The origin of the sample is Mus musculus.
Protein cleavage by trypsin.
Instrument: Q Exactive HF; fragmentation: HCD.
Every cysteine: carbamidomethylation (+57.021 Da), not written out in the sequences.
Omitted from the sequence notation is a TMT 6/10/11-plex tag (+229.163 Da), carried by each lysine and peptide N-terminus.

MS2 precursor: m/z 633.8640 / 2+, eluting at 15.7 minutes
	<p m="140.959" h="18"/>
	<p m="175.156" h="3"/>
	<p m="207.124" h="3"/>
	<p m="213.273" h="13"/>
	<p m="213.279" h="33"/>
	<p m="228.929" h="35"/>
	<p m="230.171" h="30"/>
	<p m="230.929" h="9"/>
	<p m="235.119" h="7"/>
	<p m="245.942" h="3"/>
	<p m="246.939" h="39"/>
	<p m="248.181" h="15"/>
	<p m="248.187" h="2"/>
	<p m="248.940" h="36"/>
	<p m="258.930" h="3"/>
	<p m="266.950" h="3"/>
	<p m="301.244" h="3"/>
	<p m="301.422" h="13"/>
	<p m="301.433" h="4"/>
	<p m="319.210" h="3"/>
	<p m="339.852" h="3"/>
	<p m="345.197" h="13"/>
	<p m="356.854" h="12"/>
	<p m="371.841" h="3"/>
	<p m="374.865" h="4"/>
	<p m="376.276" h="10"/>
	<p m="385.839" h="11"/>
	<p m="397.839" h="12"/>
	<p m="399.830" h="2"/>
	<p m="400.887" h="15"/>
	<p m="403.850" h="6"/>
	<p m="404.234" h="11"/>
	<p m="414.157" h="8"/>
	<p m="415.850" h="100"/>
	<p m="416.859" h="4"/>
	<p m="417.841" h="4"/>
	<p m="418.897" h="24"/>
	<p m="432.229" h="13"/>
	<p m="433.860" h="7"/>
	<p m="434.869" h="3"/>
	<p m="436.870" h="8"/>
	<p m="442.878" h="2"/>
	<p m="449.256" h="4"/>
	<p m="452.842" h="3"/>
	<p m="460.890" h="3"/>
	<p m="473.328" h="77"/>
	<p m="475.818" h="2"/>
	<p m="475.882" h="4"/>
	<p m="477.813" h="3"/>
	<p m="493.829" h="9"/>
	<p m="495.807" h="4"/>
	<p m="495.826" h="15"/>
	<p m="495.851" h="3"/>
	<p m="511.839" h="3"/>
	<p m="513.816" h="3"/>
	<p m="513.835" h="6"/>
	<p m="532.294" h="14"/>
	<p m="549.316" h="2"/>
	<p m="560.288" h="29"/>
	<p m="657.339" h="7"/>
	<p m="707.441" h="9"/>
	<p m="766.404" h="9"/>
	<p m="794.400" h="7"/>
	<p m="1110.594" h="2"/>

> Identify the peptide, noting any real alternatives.
DSQPHPK
Estimated probability: 98%

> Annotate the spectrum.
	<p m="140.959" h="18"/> unknown
	<p m="175.156" h="3"/> unknown
	<p m="207.124" h="3"/> unknown
	<p m="213.273" h="13"/> unknown
	<p m="213.279" h="33"/> unknown
	<p m="228.929" h="35"/> unknown
	<p m="230.171" h="30"/> intact tag
	<p m="230.929" h="9"/> unknown
	<p m="235.119" h="7"/> unknown
	<p m="245.942" h="3"/> unknown
	<p m="246.939" h="39"/> unknown
	<p m="248.181" h="15"/> unknown
	<p m="248.187" h="2"/> unknown
	<p m="248.940" h="36"/> unknown
	<p m="258.930" h="3"/> unknown
	<p m="266.950" h="3"/> unknown
	<p m="301.244" h="3"/> unknown
	<p m="301.422" h="13"/> unknown
	<p m="301.433" h="4"/> unknown
	<p m="319.210" h="3"/> unknown
	<p m="339.852" h="3"/> unknown
	<p m="345.197" h="13"/> b1
	<p m="356.854" h="12"/> unknown
	<p m="371.841" h="3"/> unknown
	<p m="374.865" h="4"/> unknown
	<p m="376.276" h="10"/> y1
	<p m="385.839" h="11"/> unknown
	<p m="397.839" h="12"/> unknown
	<p m="399.830" h="2"/> unknown
	<p m="400.887" h="15"/> unknown
	<p m="403.850" h="6"/> unknown
	<p m="404.234" h="11"/> a2
	<p m="414.157" h="8"/> unknown
	<p m="415.850" h="100"/> unknown
	<p m="416.859" h="4"/> unknown
	<p m="417.841" h="4"/> unknown
	<p m="418.897" h="24"/> unknown
	<p m="432.229" h="13"/> b2
	<p m="433.860" h="7"/> unknown
	<p m="434.869" h="3"/> unknown
	<p m="436.870" h="8"/> unknown
	<p m="442.878" h="2"/> unknown
	<p m="449.256" h="4"/> unknown
	<p m="452.842" h="3"/> unknown
	<p m="460.890" h="3"/> unknown
	<p m="473.328" h="77"/> y2
	<p m="475.818" h="2"/> unknown
	<p m="475.882" h="4"/> unknown
	<p m="477.813" h="3"/> unknown
	<p m="493.829" h="9"/> unknown
	<p m="495.807" h="4"/> unknown
	<p m="495.826" h="15"/> unknown
	<p m="495.851" h="3"/> unknown
	<p m="511.839" h="3"/> unknown
	<p m="513.816" h="3"/> unknown
	<p m="513.835" h="6"/> unknown
	<p m="532.294" h="14"/> a3
	<p m="549.316" h="2"/> unknown
	<p m="560.288" h="29"/> b3
	<p m="657.339" h="7"/> b4
	<p m="707.441" h="9"/> y4
	<p m="766.404" h="9"/> a5
	<p m="794.400" h="7"/> b5
	<p m="1110.594" h="2"/> unknown

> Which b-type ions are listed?
b1, b2, b3, b4 and b5.